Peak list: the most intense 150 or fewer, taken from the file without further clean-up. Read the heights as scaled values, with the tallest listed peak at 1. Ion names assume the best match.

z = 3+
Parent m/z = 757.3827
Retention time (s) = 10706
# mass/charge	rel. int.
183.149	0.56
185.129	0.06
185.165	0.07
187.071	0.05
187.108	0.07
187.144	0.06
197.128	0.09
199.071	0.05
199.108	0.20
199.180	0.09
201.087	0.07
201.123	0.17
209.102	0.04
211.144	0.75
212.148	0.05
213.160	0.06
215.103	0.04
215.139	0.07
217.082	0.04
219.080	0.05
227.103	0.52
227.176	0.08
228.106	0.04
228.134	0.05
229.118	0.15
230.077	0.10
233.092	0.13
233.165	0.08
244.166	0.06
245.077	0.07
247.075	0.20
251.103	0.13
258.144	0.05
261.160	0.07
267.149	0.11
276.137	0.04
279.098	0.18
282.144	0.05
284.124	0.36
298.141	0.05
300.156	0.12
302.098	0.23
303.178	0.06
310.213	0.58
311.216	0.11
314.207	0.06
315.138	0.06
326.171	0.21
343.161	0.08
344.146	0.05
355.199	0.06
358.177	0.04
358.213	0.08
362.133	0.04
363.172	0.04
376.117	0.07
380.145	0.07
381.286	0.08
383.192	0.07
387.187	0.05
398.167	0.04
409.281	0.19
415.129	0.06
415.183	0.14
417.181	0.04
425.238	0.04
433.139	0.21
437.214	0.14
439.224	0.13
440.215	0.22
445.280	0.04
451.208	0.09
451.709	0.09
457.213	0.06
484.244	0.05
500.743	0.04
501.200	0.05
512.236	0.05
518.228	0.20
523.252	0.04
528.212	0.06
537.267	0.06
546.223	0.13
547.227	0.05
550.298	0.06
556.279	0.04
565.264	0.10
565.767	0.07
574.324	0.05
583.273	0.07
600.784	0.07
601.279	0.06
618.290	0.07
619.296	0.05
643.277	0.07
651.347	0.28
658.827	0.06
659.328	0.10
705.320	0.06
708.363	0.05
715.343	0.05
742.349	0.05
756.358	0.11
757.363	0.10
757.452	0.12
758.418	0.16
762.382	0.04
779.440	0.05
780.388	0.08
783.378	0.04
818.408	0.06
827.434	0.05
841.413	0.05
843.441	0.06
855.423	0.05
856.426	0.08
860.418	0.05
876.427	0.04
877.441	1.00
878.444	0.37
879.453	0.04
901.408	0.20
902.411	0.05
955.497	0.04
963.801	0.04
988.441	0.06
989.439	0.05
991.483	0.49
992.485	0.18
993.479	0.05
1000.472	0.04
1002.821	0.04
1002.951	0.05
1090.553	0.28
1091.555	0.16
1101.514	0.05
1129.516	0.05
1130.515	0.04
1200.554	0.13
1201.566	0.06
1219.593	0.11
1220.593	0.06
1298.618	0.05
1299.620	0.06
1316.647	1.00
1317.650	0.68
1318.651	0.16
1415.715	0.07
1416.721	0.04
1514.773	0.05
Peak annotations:
437.21  y(3)
550.30  y(4)
651.35  y(5)
780.39  y(6)
877.44  y(7)
439.22  y(7)^2
991.48  y(8)
1090.55  y(9)
1219.59  y(10)
1316.65  y(11)
658.83  y(11)^2
1415.72  y(12)
708.36  y(12)^2
1514.77  y(13)
247.08  b(2)
376.12  b(3)
433.14  b(4)
546.22  b(5)
643.28  b(6)
855.42  b(8)
762.38  y(6)-H2O
860.42  y(7)-NH3
537.27  y(9)-NH3^2
1299.62  y(11)-NH3
415.13  b(4)-H2O
528.21  b(5)-H2O
219.08  a(2)
518.23  a(5)
827.43  a(8)
282.14  internal EGI-H2O
300.16  internal EGI
302.10  internal DEG
310.21  internal PLV
326.17  internal VPE
343.16  internal EVN
409.28  internal PLVV
415.18  internal DEGI
425.24  internal VVPE
440.22  internal PEVN
311.22  internal PLV+i
547.23  b(5)+i
878.44  y(7)+i
879.45  y(7)+2i
992.49  y(8)+i
1091.56  y(9)+i
1220.59  y(10)+i
1317.65  y(11)+i
1318.65  y(11)+2i
1416.72  y(12)+i
Candidate: MDEGIPLVVPEVNPETIFDR 0.99
Calculated monoisotopic mass: 2269.1300 Da | Precursor mass error: -1.7 ppm | Bonds covered: 16 of 19 | From protein: Aspartate-semialdehyde dehydrogenase (asd, Q8KB62) | Residues: 104-123 | Neutral mass: 2269.126 Da | Order not fixed by the main ion series: M1-D2, F18-R20

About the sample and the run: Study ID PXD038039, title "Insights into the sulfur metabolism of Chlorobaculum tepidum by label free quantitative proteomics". Material from Chlorobaculum tepidum TLS was analysed. Experimental condition: material: whole cell lysate; time: 40 hours post incubation. Cleavage enzyme: trypsin. These are HCD spectra.